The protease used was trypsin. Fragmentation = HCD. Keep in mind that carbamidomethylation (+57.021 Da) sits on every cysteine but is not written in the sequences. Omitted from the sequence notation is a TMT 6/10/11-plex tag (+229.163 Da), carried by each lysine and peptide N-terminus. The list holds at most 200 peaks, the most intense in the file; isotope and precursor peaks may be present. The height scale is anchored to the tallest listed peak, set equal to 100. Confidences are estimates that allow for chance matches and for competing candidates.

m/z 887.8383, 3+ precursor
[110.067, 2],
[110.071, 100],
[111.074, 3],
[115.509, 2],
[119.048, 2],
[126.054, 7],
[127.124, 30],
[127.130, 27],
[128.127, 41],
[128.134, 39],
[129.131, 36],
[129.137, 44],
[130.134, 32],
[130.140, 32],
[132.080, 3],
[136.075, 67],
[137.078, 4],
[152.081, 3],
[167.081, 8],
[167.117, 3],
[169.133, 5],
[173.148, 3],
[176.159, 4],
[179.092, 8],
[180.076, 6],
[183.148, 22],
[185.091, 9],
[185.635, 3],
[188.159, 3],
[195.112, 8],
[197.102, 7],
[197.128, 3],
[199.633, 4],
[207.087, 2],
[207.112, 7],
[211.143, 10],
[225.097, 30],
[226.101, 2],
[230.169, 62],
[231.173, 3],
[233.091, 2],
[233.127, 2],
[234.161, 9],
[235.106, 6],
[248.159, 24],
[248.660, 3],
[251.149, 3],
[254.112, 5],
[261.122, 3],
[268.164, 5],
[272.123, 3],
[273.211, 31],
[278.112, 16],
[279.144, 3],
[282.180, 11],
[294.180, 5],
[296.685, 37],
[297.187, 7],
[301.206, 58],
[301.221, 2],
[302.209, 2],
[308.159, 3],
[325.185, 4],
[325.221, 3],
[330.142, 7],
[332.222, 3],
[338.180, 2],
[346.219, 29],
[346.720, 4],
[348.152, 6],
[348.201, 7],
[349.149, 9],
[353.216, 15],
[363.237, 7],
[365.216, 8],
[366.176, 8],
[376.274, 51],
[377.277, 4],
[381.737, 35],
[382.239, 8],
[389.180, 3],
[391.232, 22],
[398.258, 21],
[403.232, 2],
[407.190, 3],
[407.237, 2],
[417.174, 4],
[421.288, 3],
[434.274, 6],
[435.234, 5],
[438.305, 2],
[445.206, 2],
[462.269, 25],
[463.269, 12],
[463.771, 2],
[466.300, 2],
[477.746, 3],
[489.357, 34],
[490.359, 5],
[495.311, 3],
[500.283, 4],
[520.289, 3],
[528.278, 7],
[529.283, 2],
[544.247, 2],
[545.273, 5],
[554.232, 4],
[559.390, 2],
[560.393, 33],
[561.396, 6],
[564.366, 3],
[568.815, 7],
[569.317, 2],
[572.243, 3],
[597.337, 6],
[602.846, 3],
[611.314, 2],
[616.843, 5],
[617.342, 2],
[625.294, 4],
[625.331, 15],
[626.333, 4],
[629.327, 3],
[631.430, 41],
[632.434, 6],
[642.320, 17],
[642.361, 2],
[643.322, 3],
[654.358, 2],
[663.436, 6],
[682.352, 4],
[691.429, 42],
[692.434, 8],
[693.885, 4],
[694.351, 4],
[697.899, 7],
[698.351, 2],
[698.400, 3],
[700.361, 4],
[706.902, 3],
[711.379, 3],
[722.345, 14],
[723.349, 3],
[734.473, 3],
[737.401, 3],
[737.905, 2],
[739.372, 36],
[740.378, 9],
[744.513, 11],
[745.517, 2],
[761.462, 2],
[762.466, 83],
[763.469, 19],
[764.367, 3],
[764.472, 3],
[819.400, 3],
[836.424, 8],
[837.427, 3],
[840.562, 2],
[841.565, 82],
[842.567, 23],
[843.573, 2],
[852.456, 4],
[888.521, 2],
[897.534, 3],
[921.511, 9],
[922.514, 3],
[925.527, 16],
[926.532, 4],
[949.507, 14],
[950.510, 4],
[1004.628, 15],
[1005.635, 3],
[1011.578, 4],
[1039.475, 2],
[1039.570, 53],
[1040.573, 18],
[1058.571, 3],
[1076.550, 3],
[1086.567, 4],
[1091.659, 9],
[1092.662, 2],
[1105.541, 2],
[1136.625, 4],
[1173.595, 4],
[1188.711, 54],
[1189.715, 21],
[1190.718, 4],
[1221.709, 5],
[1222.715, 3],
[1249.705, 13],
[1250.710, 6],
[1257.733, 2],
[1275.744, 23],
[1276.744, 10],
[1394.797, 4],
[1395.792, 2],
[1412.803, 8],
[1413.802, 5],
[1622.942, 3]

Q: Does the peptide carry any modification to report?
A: None to report.

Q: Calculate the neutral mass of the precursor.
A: 2660.493 Da, found by subtracting 1.00728 from the m/z and multiplying the difference by 3.

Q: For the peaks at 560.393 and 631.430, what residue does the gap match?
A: The residue mass of alanine (A) is 71.037, which matches the gap of 71.037.

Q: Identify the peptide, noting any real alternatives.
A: APPPVAYNPIHSPSYPLAAIK (prob. 85%); alternatively APPPVAYNPIHSPSYPLAALK (prob. 15%)
Mass alone cannot separate the I and L versions.

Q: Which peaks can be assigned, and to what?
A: imm H at 110.071; imm H M+1 at 111.074; reporter at 127.124; reporter at 127.130; reporter at 128.127; reporter at 128.134; reporter at 129.131; reporter at 129.137; reporter at 130.134; reporter at 130.140; imm Y at 136.075; imm Y M+1 at 137.078; int SP-18 at 167.081; int PP-28 at 167.117; int PV-28 at 169.133; int PI-28 at 183.148; int SP at 185.091; int PP at 195.112; int HS-28 at 197.102; int PV at 197.128; int HS-18 at 207.087; int AY-28 at 207.112; int PI at 211.143; int HS at 225.097; int HS M+1 at 226.101; cleaved tag at 230.169; cleaved tag M+1 at 231.173; int YP-28 at 233.127; int AY at 235.106; int IH at 251.149; int SPS-18 at 254.112; int YP at 261.122; int PVA at 268.164; int SPS at 272.123; a1 at 273.211; int YN at 278.112; int PLA at 282.180; int PPV at 294.180; b1 at 301.206; b1 M+1 at 302.209; int NPI at 325.185; int PSY-18 at 330.142; int IHS at 338.180; int PSY at 348.152; int PIH at 348.201; int AYN at 349.149; int PLAA at 353.216; int PPVA at 365.216; y1 at 376.274; y1 M+1 at 377.277; int PPPV at 391.232; b2 at 398.258; y6(2+) at 421.288; int PIHS at 435.234; int PSYP at 445.206; int PPPVA at 462.269; int PPPVA M+1 at 463.269; int PLAAI at 466.300; y2 at 489.357; y2 M+1 at 490.359; b3 at 495.311; int PPVAY at 528.278; int PPVAY M+1 at 529.283; int PVAYN at 545.273; y3 at 560.393; y3 M+1 at 561.396; int PPPVAY at 625.331; int PPPVAY M+1 at 626.333; int PSYPLA at 629.327; y4 at 631.430; y4 M+1 at 632.434; int PPVAYN at 642.320; int PPVAYN M+1 at 643.322; a5 at 663.436; b5 at 691.429; b5 M+1 at 692.434; b11(2+) at 693.885; y11-18(2+) at 697.899; y11-18(2+) M+1 at 698.400; y11(2+) at 706.902; a6 at 734.473; b12(2+) at 737.401; b12(2+) M+1 at 737.905; y5 at 744.513; y5 M+1 at 745.517; b6 at 762.466; b6 M+1 at 763.469; b6 M+2 at 764.472; y6 at 841.565; y6 M+1 at 842.567; y6 M+2 at 843.573; a7 at 897.534; b7 at 925.527; b7 M+1 at 926.532; y7 at 1004.628; y7 M+1 at 1005.635; a8 at 1011.578; b8 at 1039.570; b8 M+1 at 1040.573; y8 at 1091.659; y8 M+1 at 1092.662; b9 at 1136.625; y9 at 1188.711; y9 M+1 at 1189.715; y9 M+2 at 1190.718; a10 at 1221.709; a10 M+1 at 1222.715; b10 at 1249.705; b10 M+1 at 1250.710; y10-18 at 1257.733; y10 at 1275.744; y10 M+1 at 1276.744; y11-18 at 1394.797; y11-18 M+1 at 1395.792; y11 at 1412.803; y11 M+1 at 1413.802; y13 at 1622.942